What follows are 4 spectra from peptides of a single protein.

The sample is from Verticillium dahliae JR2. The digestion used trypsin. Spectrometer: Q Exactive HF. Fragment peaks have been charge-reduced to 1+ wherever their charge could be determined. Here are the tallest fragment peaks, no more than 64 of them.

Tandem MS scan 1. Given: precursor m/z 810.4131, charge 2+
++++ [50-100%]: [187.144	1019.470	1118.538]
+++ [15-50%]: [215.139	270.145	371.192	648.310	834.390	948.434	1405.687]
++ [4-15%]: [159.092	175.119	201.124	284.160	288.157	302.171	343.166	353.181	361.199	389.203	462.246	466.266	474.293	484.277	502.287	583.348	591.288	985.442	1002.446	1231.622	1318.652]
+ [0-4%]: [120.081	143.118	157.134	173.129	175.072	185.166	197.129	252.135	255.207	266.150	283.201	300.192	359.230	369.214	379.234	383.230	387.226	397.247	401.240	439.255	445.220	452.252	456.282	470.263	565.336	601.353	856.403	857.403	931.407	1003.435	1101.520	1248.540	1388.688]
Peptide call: TLSSLVANWGETWR (near certain, 99%)
Fragment assignments: y8 (1019.47); y9 (1118.54); a2 (187.14); y7 (948.43); y12 (1405.69); b2 (215.14); y5 (648.31); y6 (834.39); b4-H2O (371.19); internal LSS-H2O (270.15); y11 (1318.65); b5-H2O (484.28); y10 (1231.62); y3 (462.25); y1 (175.12); b3-H2O (284.16); b3 (302.17); internal LSS (288.16); internal LS (201.12); a5 (474.29); y2 (361.20); b4 (389.20); imm W (159.09); b5 (502.29); y4 (591.29); b6-H2O (583.35); y8-NH3 (1002.45); y9-NH3 (1101.52); y7-NH3 (931.41); internal SSLV (387.23); internal LS-CO (173.13); b6 (601.35); b2-H2O (197.13); internal SS (175.07); internal SLV (300.19); y3-NH3 (445.22); internal LSSL (401.24)

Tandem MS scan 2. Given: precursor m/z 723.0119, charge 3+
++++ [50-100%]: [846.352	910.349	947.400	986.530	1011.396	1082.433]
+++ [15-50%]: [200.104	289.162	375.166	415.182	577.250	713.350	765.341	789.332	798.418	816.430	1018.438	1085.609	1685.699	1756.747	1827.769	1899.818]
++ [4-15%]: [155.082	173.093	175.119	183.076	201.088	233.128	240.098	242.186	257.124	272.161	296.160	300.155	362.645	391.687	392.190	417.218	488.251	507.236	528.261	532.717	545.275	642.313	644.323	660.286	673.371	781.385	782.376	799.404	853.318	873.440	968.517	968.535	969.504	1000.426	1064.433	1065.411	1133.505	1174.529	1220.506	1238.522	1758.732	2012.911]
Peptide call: EALKPYNIGVATGEM[+15.9949]C[+57.0215]QNR (near certain, 99%)
Fragment assignments: b9 (986.53); y7 (910.35); y8 (1011.40); y7-CH4SO (846.35); y8-CH4SO (947.40); y9 (1082.43); b7 (816.43); y9-CH4SO (1018.44); y4 (577.25); internal PYN (375.17); b7-H2O (798.42); y2 (289.16); b10 (1085.61); y6-CH4SO (789.33); y11 (1238.52); b2 (201.09); y9-H2O(2+) (532.72); y5-CH4SO (660.29); y1 (175.12); a2 (173.09); b3-H2O (296.16); b9-H2O (968.52); b9-NH3 (969.50); y6 (853.32); y9-H2O (1064.43); internal PYNI (488.25); internal PYNIG (545.28); y9-NH3 (1065.41); y3 (417.22); b2-H2O (183.08); internal LK (242.19); internal VAT (272.16); b7-NH3 (799.40); y11-CH4SO (1174.53); y5(2+) (362.65); y11-H2O (1220.51)

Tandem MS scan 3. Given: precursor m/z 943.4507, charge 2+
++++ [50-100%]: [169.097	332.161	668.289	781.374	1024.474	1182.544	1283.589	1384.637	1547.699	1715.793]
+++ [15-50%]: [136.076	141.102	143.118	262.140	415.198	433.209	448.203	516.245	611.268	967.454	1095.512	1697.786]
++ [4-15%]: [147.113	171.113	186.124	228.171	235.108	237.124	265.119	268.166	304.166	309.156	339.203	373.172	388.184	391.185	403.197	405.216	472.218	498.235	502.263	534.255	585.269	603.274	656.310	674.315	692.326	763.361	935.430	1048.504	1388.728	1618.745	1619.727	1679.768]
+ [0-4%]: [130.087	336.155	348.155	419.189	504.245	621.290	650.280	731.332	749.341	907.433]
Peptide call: AVPAYTTSAGWLGYGEDK (near certain, 99%)
Fragment assignments: y6 (668.29); internal PA (169.10); y9 (1024.47); y13 (1384.64); y11 (1182.54); y12 (1283.59); internal PAY (332.16); y14 (1547.70); y7 (781.37); y16 (1715.79); y10 (1095.51); y4 (448.20); internal PA-CO (141.10); y5 (611.27); y8 (967.45); y2 (262.14); internal PAYT (433.21); a2 (143.12); y16-H2O (1697.79); imm Y (136.08); y15 (1618.75); b3 (268.17); internal PAYTT (534.26); b2 (171.11); y1 (147.11); internal AY (235.11); internal YT (265.12); y3-H2O (373.17); b4 (339.20); y3 (391.19); b5 (502.26); y7-H2O (763.36); internal YT-CO (237.12); y6-H2O (650.28); internal PAYTTS (621.29); y1-NH3 (130.09); internal AYT (336.16)

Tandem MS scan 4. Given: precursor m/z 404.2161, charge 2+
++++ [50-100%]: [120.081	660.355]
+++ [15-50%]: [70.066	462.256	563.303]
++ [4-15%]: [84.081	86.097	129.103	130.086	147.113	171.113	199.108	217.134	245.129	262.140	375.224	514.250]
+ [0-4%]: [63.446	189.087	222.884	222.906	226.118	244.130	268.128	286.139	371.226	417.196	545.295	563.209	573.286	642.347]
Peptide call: FPTSLDK (near certain, 99%)
Fragment assignments: imm F (120.08); y6 (660.36); imm P (70.07); y5 (563.30); y4 (462.26); y2 (262.14); y1 (147.11); a2 (217.13); y1-H2O (129.10); internal PTSLD (514.25); imm K-NH3 (84.08); y1-NH3 (130.09); internal PT-CO (171.11); imm L/I (86.10); b2 (245.13); internal PT (199.11); y3 (375.22); y6-H2O (642.35); internal PTS-H2O (268.13); internal TSLD (417.20); y5-H2O (545.30); internal TS (189.09); internal PTS (286.14); y2-H2O (244.13)

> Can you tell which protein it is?
Mandelate racemase/muconate lactonizing enzyme C-terminal domain-containing protein (BJF96_g3014, A0A2J8F7A9).

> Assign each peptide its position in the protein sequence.
FPTSLDK (17-23), TLSSLVANWGETWR (79-92), AVPAYTTSAGWLGYGEDK (186-203), EALKPYNIGVATGEMCQNR (294-312).

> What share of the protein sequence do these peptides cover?
58 of 451 residues (13%).